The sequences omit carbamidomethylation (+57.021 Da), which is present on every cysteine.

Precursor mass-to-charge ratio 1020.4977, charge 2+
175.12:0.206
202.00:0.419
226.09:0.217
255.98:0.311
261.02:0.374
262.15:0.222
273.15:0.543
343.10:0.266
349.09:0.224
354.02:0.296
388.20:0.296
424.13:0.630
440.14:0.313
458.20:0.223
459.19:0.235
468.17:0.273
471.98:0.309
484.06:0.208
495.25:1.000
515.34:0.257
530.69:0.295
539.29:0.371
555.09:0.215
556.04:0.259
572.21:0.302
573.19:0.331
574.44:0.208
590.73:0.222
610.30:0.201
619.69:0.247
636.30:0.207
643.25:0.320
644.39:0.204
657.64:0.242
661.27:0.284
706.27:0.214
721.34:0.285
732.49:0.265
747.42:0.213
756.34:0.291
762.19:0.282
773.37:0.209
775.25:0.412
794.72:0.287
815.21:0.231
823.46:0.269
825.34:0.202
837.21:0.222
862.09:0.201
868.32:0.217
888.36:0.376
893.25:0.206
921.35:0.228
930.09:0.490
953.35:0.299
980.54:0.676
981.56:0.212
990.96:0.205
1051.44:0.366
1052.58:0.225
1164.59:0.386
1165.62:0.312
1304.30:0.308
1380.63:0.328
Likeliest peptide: SNASDNASELAGTLTLAYNK [0.98]
Modified residues: none | Monoisotopic mass: 2038.9807 Da | Precursor error: +0.1 ppm | Backbone bonds with an ion: 10 of 19 | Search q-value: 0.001 | Protein match: ATP synthase gamma chain (atpG, Q112Z7) | Location: 275-294 | Protein's organism: Trichodesmium erythraeum | Neutral mass: 2038.981 Da | Specificity: one end was not made by the enzyme
Annotation:
m/z 261.02: y2
m/z 424.13: y3
m/z 495.25: y4
m/z 980.54: y9
m/z 1051.44: y10
m/z 1164.59: y11
m/z 1380.63: y13
m/z 202.00: b2
m/z 273.15: b3
m/z 747.42: b8
m/z 255.98: b3-NH3
m/z 343.10: b4-NH3
m/z 458.20: b5-NH3
m/z 572.21: b6-NH3
m/z 643.25: b7-NH3
m/z 981.56: y9 iso1
m/z 1052.58: y10 iso1
m/z 1165.62: y11 iso1

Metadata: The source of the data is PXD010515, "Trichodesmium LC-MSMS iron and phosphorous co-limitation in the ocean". The specimen is from Trichodesmium erythraeum IMS101. Conditions of this sample: strain: IMS101. Proteolysis was carried out with trypsin. Note that the instrument was Orbitrap Fusion. Fragment masses are of low resolution, good to about 0.5 m/z.